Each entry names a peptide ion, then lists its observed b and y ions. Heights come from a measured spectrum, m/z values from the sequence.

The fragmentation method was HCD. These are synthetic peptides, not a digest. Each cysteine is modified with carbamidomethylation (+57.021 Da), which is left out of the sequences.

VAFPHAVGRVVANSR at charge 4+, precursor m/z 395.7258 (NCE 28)
171.113 6 b2
175.119 1 y1
262.151 1 y2
318.181 1 b3
376.194 1 y3
389.223 71 y11^3
421.574 100 y12^3
429.749 4 y8^2
447.231 2 y4
470.597 10 y13^3
479.283 15 y9^2
494.276 10 y14^3
514.802 60 y10^2
546.299 2 y5
583.331 40 y11^2
631.857 80 y12^2
645.368 2 y6
705.392 1 y13^2

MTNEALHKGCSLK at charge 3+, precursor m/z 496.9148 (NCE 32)
147.113 15 y1
233.095 13 b2
260.197 5 y2
346.692 3 y6^2
347.229 3 y3
415.221 12 y7^2
471.763 6 y8^2
507.282 18 y9^2
564.281 26 y5
571.803 15 y10^2
628.824 62 y11^2
679.348 100 y12^2
692.376 23 y6
829.435 30 y7
942.519 13 y8
1013.556 10 y9
1142.599 3 y10

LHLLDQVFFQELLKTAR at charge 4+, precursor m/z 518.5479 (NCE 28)
175.119 3 y1
251.150 11 b2
296.676 3 b5^2
347.204 9 y3
360.706 10 b6^2
364.234 11 b3
415.758 4 y7^2
418.240 10 y10^3
475.299 10 y4
477.318 4 b4
479.788 15 y8^2
553.322 47 y9^2
588.383 9 y5
592.345 18 b5
626.856 100 y10^2
676.390 14 y11^2
701.467 9 y6
720.404 65 b6
819.472 23 b7
830.509 13 y7
958.568 7 y8

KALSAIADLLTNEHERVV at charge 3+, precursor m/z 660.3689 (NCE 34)
118.086 4 y1
200.139 19 b2
217.155 4 y2
313.223 18 b3
320.182 19 y5^2
328.211 5 b7^2
373.256 25 y3
384.704 5 y6^2
385.724 6 b8^2
400.255 6 b4
441.725 11 y7^2
471.293 17 b5
492.249 27 y8^2
502.298 32 y4
548.791 17 y9^2
584.377 21 b6
605.333 10 y10^2
639.357 56 y5
655.414 11 b7
662.846 10 y11^2
698.365 22 y12^2
739.404 6 b14^2
754.907 14 y13^2
768.400 25 y6
770.441 65 b8
790.426 9 y14^2
833.942 18 y15^2
881.976 4 b16^2
882.443 59 y7
883.525 42 b9
890.484 12 y16^2
926.002 12 y17^2
983.490 100 y8
996.609 7 b10
1096.575 42 y9
1209.659 15 y10
1324.686 15 y11
1395.723 19 y12

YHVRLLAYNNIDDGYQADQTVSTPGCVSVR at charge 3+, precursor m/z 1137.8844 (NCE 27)
175.119 7 y1
301.130 9 b2
361.219 10 y3
387.700 5 y7^2
622.830 9 b10^2
677.340 6 y6
736.886 6 b12^2
774.393 100 y7
782.467 14 b6
794.399 7 b13^2
822.910 12 b14^2
853.504 10 b7
875.440 21 y8
904.442 10 b15^2
962.472 73 y9
968.471 22 b16^2
1003.990 26 b17^2
1016.568 7 b8
1061.541 33 y10
1125.532 15 b19^2
1162.589 24 y11
1176.056 14 b20^2
1225.590 16 b21^2
1290.647 11 y12
1319.630 8 b23^2
1357.738 9 b11
1405.674 20 y13
1472.765 4 b12
1476.683 21 b26^2
1476.711 21 y14
1587.791 9 b13
1807.876 8 b15

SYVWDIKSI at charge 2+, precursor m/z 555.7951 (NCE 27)
132.102 6 y1
219.134 12 y2
251.103 100 b2
347.229 23 y3
350.171 24 b3
430.747 11 y7^2
460.313 18 y4
536.250 5 b4
575.340 37 y5
651.277 5 b5
761.419 88 y6
764.361 3 b6
860.488 49 y7
979.488 6 b8

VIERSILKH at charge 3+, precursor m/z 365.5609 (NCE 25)
156.077 60 y1
199.132 1 y3^2
213.160 5 b2
249.655 1 b4^2
284.172 3 y2
293.171 1 b5^2
377.240 4 y6^2
397.256 3 y3
441.761 77 y7^2
470.303 1 b8^2
498.303 100 b4
510.340 1 y4
585.336 2 b5
597.372 1 y5
698.420 1 b6
753.473 1 y6
811.504 3 b7
882.516 1 y7